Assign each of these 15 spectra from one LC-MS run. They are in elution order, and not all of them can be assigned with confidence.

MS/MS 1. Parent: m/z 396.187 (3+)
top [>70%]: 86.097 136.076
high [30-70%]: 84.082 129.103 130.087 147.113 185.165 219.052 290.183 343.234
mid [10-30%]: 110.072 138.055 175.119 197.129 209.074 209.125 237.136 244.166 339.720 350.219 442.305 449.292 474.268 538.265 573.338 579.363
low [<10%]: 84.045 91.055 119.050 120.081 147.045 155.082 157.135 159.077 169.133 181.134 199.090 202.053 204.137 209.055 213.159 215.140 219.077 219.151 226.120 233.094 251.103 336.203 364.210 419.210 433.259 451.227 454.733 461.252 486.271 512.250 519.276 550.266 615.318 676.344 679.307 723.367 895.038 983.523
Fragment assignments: 136.076 = Imm-Y, 538.265 = y4, 175.119 = y1, 723.367 = y5, 451.227 = y3, 512.250 = y8++, 84.045 = Imm-E-H2O, 120.081 = Imm-F, 454.733 = y7++, 226.120 = y3++, 419.210 = y6++, 251.103 = a2
Assignment: YDANK[+57.0215]SFER
Estimated confidence: leaning, 75%
Could also be: none of these [doubtful, 25%]

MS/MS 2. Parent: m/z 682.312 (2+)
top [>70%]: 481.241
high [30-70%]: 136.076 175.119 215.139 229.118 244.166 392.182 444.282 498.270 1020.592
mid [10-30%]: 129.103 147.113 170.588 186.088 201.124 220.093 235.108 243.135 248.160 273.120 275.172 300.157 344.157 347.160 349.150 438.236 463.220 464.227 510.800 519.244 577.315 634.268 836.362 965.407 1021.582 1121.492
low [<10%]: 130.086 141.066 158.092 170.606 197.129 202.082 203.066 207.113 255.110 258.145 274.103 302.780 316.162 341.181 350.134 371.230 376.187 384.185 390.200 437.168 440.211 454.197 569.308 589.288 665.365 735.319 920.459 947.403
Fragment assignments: 215.139 = a2, 243.135 = b2, 129.103 = y1-H2O, 300.157 = b3, 836.362 = y7, 965.407 = y8, 1121.492 = y10, 634.268 = y5, 275.172 = y2, 147.113 = y1, 519.244 = y4, 258.145 = y2-NH3, 735.319 = y6, 947.403 = y8-H2O, 130.086 = y1-NH3, 390.200 = y3
Assignment: LEGVETTN[+0.9840]EDQK
Estimated confidence: confident, 99%
Backbone bonds with an ion: 10 of 11 | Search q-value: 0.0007

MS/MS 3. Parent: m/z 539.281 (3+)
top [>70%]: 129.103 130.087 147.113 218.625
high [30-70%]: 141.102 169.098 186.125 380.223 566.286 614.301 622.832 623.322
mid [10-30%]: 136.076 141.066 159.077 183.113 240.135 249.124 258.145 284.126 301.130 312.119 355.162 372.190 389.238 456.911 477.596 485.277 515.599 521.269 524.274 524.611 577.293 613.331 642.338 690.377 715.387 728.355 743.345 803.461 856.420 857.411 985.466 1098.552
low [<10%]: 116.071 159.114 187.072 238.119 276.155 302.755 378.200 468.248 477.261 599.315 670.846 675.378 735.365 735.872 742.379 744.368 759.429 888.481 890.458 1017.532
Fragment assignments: 129.103 = y1-H2O, 130.087 = y1-NH3, 147.113 = y1, 614.301 = b10++, 380.223 = y6++, 622.832 = y10++, 566.286 = y9++, 355.162 = b3-NH3, 389.238 = y3, 485.277 = b4, 857.411 = b7, 258.145 = y2-H2O, 372.190 = b3, 515.599 = y12+++, 715.387 = y11++, 159.077 = a2, 728.355 = b6, 670.846 = b11++, 276.155 = y2, 477.261 = y11+++, 468.248 = b4-NH3, 735.872 = b12++ iso1, 1017.532 = y8, 735.365 = b12++, 599.315 = b5, 187.072 = b2, 759.429 = y6, 888.481 = y7
Assignment: ADK[+57.0215]LNEEVRDLEK
Estimated confidence: fairly confident, 90%
Backbone bonds with an ion: 10 of 12 | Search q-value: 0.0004

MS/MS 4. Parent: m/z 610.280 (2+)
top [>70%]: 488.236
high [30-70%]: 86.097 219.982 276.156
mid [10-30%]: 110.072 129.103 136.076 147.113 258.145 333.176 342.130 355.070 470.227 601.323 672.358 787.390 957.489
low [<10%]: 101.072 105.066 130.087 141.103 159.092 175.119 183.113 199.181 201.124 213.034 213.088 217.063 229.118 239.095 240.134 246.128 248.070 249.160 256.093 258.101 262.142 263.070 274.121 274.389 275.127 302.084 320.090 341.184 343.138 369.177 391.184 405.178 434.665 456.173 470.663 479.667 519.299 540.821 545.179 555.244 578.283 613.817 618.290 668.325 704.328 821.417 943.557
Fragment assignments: 488.236 = y4, 86.097 = Imm-L/I, 276.156 = y2, 258.145 = y2-H2O, 147.113 = y1, 787.390 = y7, 129.103 = y1-H2O, 342.130 = internal-PDE, 672.358 = y6, 470.227 = y4-H2O, 957.489 = y9, 601.323 = y5, 130.087 = y1-NH3, 555.244 = b6-CH4SO, 391.184 = y3, 201.124 = internal-LD-CO, 578.283 = p-CH4SO++, 320.090 = b3, 302.084 = b3-H2O, 213.088 = internal-PD, 668.325 = b7-CH4SO, 369.177 = b4-CH4SO, 229.118 = internal-LD, 263.070 = b2, 256.093 = b3-CH4SO
Assignment: M[+15.9949]N[+0.9840]GLDAIPDEK
Estimated confidence: confident, 99%
Backbone bonds with an ion: 9 of 10 | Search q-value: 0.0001

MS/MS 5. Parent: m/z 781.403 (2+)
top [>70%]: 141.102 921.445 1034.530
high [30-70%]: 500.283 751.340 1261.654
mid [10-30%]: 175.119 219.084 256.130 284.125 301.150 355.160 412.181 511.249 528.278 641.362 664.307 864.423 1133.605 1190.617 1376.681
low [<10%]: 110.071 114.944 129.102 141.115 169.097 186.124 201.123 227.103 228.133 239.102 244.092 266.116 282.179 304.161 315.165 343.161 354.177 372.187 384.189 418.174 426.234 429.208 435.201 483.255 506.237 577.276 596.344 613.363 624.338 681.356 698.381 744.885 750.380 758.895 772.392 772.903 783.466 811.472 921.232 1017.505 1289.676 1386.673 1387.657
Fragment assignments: 1034.530 = y10, 921.445 = y9, 751.340 = y7, 1261.654 = y13, 500.283 = a5, 1190.617 = y12, 301.150 = b2, 528.278 = b5, 175.119 = y1, 1376.681 = y14, 412.181 = b4-NH3, 641.362 = b6, 511.249 = b5-NH3, 1133.605 = y11, 864.423 = y8, 664.307 = y6, 355.160 = b3-NH3, 284.125 = b2-NH3, 372.187 = b3, 343.161 = internal-DAGV, 429.208 = b4, 613.363 = a6, 186.124 = b1, 811.472 = b8, 577.276 = y5, 698.381 = b7, 244.092 = internal-DAG, 506.237 = y4, 201.123 = internal-LS, 354.177 = b3-H2O, 624.338 = b6-NH3, 435.201 = y3, 304.161 = y2, 681.356 = b7-NH3, 772.392 = p-H2O++, 1017.505 = y10-NH3, 228.133 = internal-AGV, 418.174 = y3-NH3
Assignment: [+57.0215]-KDAGVLGLSSAAMER
Estimated confidence: leaning, 75%
Could also be: K[+57.0215]DAGVLGLSSAAMER [doubtful, 15%]

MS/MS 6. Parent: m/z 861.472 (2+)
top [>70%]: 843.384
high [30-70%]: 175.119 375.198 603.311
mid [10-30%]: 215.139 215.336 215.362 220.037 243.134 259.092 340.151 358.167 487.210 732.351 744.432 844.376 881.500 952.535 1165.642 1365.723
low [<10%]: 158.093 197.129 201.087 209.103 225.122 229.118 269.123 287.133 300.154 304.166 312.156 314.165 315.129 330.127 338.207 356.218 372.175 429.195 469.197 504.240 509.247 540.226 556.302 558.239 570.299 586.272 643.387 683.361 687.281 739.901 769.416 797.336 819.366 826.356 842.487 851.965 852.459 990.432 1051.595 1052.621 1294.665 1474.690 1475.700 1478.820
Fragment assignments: 175.119 = y1, 952.535 = y8, 881.500 = y7, 243.134 = b2, 215.139 = a2, 1365.723 = y12, 1165.642 = y10, 744.432 = y6, 1294.665 = y11, 158.093 = y1-NH3, 852.459 = p-NH3++, 1051.595 = y9, 683.361 = y12++, 851.965 = p-H2O++, 356.218 = b3, 643.387 = y5, 315.129 = internal-AEN, 338.207 = b3-H2O, 769.416 = b7, 739.901 = y13++, 225.122 = b2-H2O, 556.302 = b5, 1478.820 = y13
Assignment: ELIAENVAHTQQLVR via the M+1 peak
Estimated confidence: confident, 99%
Backbone bonds with an ion: 10 of 14 | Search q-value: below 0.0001

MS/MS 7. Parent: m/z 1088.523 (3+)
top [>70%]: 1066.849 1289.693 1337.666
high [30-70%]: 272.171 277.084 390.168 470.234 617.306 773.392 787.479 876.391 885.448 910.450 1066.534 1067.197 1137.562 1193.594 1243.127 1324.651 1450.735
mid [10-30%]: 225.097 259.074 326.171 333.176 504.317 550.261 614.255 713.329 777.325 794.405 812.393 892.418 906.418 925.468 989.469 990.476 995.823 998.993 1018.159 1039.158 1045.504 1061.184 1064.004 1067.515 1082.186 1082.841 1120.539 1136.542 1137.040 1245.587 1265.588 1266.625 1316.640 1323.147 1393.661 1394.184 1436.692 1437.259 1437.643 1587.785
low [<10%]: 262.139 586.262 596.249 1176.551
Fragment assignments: 1337.666 = y12, 910.450 = y8, 1137.562 = y10, 390.168 = b3, 773.392 = y7, 1450.735 = y13, 1243.127 = y22++, 617.306 = y5, 1324.651 = y23++, 470.234 = y4, 876.391 = b7, 277.084 = b2, 1193.594 = y21++, 906.418 = b15++, 794.405 = y14++, 1587.785 = y14, 777.325 = b6, 998.993 = y18++, 614.255 = b5, 1120.539 = y10-NH3, 1266.625 = y11, 1137.040 = y20++, 333.176 = y3, 713.329 = b6-CH4SO, 812.393 = b7-CH4SO, 990.476 = y18-NH3++, 989.469 = b8, 1436.692 = y25++, 225.097 = internal-SH, 1082.186 = p-NH3+++, 1136.542 = b9, 326.171 = b3-CH4SO, 995.823 = y26+++, 1265.588 = b10, 550.261 = b5-CH4SO, 259.074 = b2-H2O, 1323.147 = b23++, 596.249 = b5-H2O, 262.139 = y2, 586.262 = a5, 1176.551 = b20++
Assignment: M[+15.9949]EISHYVLFEGQSHHIAENIHGVFHADK via the M+2 peak
Estimated confidence: confident, 99%
Backbone bonds with an ion: 19 of 27 | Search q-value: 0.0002

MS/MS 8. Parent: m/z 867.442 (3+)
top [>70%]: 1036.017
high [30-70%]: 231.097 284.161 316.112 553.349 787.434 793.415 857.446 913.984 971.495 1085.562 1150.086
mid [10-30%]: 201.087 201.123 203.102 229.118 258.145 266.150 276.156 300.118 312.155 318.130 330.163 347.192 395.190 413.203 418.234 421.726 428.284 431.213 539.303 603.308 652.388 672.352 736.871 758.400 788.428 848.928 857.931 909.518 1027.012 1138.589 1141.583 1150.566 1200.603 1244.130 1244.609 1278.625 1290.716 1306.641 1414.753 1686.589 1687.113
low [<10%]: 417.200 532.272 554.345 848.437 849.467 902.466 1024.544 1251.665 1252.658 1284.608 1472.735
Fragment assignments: 1036.017 = y19++, 971.495 = y18++, 1085.562 = y20++, 787.434 = y8, 857.446 = y16++, 913.984 = y17++, 231.097 = internal-TE, 793.415 = y15++, 1150.086 = y21++, 284.161 = b3-H2O, 201.123 = b2, 347.192 = y3, 603.308 = y6, 300.118 = internal-STE-H2O, 1027.012 = y19-H2O++, 258.145 = y2-H2O, 1200.603 = y22++, 736.871 = y14++, 330.163 = y3-NH3, 318.130 = internal-STE, 201.087 = internal-AE, 1244.609 = y12, 229.118 = internal-EV, 672.352 = y13++, 276.156 = y2, 1141.583 = y21-NH3++, 418.234 = y4, 1244.130 = y23++, 413.203 = b4-H2O, 848.928 = y16-NH3++, 431.213 = b4, 203.102 = internal-TE-CO, 902.466 = y9, 532.272 = y5, 417.200 = internal-STEV, 848.437 = y16-H2O++, 1472.735 = y14
Assignment: LSTEVEDLQLEVDRAN[+0.9840]AIANAAEK
Estimated confidence: confident, 98%
Backbone bonds with an ion: 19 of 23 | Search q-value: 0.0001

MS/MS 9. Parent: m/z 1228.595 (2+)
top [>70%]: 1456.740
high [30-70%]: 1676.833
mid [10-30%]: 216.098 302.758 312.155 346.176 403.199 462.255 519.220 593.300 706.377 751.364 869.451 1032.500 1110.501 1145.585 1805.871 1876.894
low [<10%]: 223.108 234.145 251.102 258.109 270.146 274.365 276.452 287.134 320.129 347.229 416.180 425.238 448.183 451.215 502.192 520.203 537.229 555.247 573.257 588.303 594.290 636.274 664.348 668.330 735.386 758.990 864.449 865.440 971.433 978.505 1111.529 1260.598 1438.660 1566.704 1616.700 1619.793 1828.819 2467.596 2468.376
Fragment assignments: 1456.740 = y12, 1676.833 = y14, 869.451 = y7, 346.176 = b3-H2O, 312.155 = internal-PVD, 706.377 = y6, 1145.585 = y9, 216.098 = internal-SQ, 1805.871 = y15, 462.255 = y4, 1032.500 = y8, 1876.894 = y16, 593.300 = y5, 751.364 = internal-PVDLYY, 1260.598 = y10, 234.145 = y2, 287.134 = internal-SQA, 251.102 = internal-SY, 347.229 = y3, 223.108 = internal-SY-CO, 1619.793 = y13, 425.238 = internal-PVDL, 588.303 = internal-PVDLY, 555.247 = internal-DLYY, 416.180 = internal-SQAE, 451.215 = b4, 258.109 = internal-AEG
Assignment: ISYSQAEGYPVDLYYLMDLSK via the M+1 peak
Estimated confidence: confident, 99%
Backbone bonds with an ion: 15 of 20 | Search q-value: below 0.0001

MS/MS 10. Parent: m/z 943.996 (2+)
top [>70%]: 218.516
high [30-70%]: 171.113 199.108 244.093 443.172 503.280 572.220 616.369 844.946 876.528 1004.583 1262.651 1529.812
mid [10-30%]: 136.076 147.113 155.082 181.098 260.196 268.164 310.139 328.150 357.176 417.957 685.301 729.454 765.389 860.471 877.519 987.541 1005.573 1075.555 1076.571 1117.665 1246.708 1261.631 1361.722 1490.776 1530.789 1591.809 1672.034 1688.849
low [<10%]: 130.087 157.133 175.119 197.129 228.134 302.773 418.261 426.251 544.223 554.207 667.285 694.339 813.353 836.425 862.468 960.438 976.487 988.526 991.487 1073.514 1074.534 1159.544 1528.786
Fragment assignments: 171.113 = a2, 199.108 = b2, 1004.583 = y8, 616.369 = y5, 844.946 = y14++, 572.220 = internal-PTEDE, 244.093 = internal-NE, 876.528 = y7, 503.280 = y4, 1117.665 = y9, 1490.776 = y12, 1688.849 = y14, 260.196 = y2, 729.454 = y6, 147.113 = y1, 1591.809 = y13, 987.541 = y8-NH3, 328.150 = internal-PTE, 1361.722 = y11, 357.176 = internal-LNE, 268.164 = a3, 181.098 = b2-H2O, 1246.708 = y10, 685.301 = internal-PTEDEI, 310.139 = internal-PTE-H2O, 228.134 = internal-LN, 130.087 = y1-NH3, 836.425 = y14-NH3++
Assignment: PTPTEDEIQFILNEIK
Estimated confidence: confident, 99%
Backbone bonds with an ion: 13 of 15 | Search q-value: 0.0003

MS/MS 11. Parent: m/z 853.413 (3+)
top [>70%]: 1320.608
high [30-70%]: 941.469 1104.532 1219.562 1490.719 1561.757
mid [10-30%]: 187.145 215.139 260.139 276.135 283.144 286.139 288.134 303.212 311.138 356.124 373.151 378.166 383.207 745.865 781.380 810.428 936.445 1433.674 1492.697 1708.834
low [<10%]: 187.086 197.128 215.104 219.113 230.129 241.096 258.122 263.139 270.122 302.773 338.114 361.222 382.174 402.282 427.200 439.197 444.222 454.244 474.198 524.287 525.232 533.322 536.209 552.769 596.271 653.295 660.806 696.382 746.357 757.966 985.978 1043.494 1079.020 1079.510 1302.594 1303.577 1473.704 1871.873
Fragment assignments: 1320.608 = y10, 1490.719 = y12, 1104.532 = y8, 1561.757 = y13, 1219.562 = y9, 941.469 = y7, 373.151 = internal-WAD, 810.428 = y6, 187.145 = a2, 383.207 = b3-H2O, 1708.834 = y14, 781.380 = y13++, 936.445 = y15++, 745.865 = y12++, 378.166 = internal-DVY, 283.144 = internal-YF-CO, 1433.674 = y11, 288.134 = internal-TW, 215.139 = b2, 311.138 = internal-YF, 303.212 = y2, 276.135 = internal-FAG, 260.139 = internal-TW-CO, 286.139 = internal-ADV, 1871.873 = y15, 258.122 = internal-WA, 230.129 = internal-WA-CO, 197.128 = b2-H2O, 696.382 = y5, 660.806 = y10++, 402.282 = y3, 1043.494 = y17++, 533.322 = y4, 263.139 = internal-VY, 474.198 = internal-TWAD, 439.197 = internal-YFAG, 552.769 = y8++, 985.978 = y16++, 1303.577 = y10-NH3, 215.104 = internal-DV, 219.113 = internal-FA, 1079.020 = y18++, 382.174 = internal-YFA, 525.232 = internal-DVYF, 454.244 = b4-H2O, 270.122 = internal-TW-H2O, 1473.704 = y12-NH3, 1302.594 = y10-H2O
Assignment: LTWADVYFAGITDYMNYMVKR via the M+1 peak
Estimated confidence: confident, 99%
Backbone bonds with an ion: 18 of 20 | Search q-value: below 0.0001

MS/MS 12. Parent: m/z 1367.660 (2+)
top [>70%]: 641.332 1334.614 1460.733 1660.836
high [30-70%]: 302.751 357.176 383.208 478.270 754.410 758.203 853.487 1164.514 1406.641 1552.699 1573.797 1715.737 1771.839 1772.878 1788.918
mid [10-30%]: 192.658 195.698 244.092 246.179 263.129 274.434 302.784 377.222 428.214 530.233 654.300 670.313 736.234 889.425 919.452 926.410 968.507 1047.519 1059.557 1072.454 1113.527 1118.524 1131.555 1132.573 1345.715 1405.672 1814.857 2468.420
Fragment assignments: 1660.836 = y14, 641.332 = y5, 1460.733 = y12, 754.410 = y6, 478.270 = y4, 853.487 = y7, 1788.918 = y15, 1573.797 = y13, 357.176 = b4, 1072.454 = b10, 1131.555 = y9, 377.222 = y3, 1345.715 = y11, 246.179 = y2, 244.092 = internal-DQ, 968.507 = y8, 428.214 = b5, 926.410 = b9-H2O
Assignment: GELGADQC[+57.0215]IQSLDTLYDVLYTMVK via the M+2 peak
Estimated confidence: fairly confident, 95%
Backbone bonds with an ion: 15 of 23 | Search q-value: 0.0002

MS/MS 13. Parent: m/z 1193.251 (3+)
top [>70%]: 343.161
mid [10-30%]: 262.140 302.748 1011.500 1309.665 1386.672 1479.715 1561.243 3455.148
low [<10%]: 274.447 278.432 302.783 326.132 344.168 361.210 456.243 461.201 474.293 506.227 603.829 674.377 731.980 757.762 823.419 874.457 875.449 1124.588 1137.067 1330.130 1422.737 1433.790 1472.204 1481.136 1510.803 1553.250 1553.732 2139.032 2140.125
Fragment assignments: 343.161 = b3, 1561.243 = y27++, 1309.665 = y12, 1479.715 = y26++, 1011.500 = y9, 262.140 = y2, 1386.672 = y24++, 874.457 = y8, 1124.588 = y10, 456.243 = b4, 674.377 = y6, 2139.032 = y19, 361.210 = y3, 474.293 = y4, 1330.130 = y23++, 1422.737 = y13, 326.132 = b3-NH3
Assignment: INDIYGEIEEYVHETTTFINALHAEAEIVDK via the M+1 peak
Estimated confidence: confident, 99%
Backbone bonds with an ion: 15 of 30 | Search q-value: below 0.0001

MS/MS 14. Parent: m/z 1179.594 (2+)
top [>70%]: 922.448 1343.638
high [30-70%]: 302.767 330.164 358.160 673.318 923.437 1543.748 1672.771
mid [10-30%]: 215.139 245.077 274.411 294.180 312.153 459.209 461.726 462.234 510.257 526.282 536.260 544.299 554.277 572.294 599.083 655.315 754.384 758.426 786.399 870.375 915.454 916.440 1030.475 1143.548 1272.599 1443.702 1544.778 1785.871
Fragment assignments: 1343.638 = y11, 673.318 = y5, 358.160 = internal-LDE, 1543.748 = y13, 330.164 = b3, 1672.771 = y14, 294.180 = y2, 245.077 = internal-DE, 554.277 = b5-H2O, 572.294 = b5, 1143.548 = y9, 510.257 = y4, 786.399 = y6, 544.299 = a5, 915.454 = b8, 215.139 = b2, 459.209 = b4, 1785.871 = y15, 1272.599 = y10, 1030.475 = y8, 655.315 = y5-H2O, 312.153 = b3-H2O
Assignment: TLDELLETVAELDEIYTDFK via the M+1 peak
Estimated confidence: confident, 99%
Backbone bonds with an ion: 15 of 19 | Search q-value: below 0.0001

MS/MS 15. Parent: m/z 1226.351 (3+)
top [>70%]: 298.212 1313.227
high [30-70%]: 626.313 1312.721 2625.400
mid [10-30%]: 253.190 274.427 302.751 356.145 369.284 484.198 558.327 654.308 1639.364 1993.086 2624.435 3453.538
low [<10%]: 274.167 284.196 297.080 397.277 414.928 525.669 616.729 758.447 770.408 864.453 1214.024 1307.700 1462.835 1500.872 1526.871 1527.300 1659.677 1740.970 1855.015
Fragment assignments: 298.212 = b3, 1313.227 = y22++ iso1, 1312.721 = y22++, 369.284 = a4, 1639.364 = y29++, 356.145 = internal-PEE, 558.327 = y5, 2624.435 = y22, 484.198 = internal-PEEGA, 397.277 = b4, 1740.970 = y15, 770.408 = y7, 284.196 = internal-ALV
Assignment: LALVPEEGAGLPIYFLSYLQSLFILRPDNPISK via the M+3 peak
Estimated confidence: tentative, 60%
Could also be: none of these [tentative, 40%]

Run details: The sample analysed here came from Drosophila melanogaster. Conditions of this sample: material: flight muscle. The sample was digested using trypsin. Instrument = Q Exactive HF; fragmentation = HCD.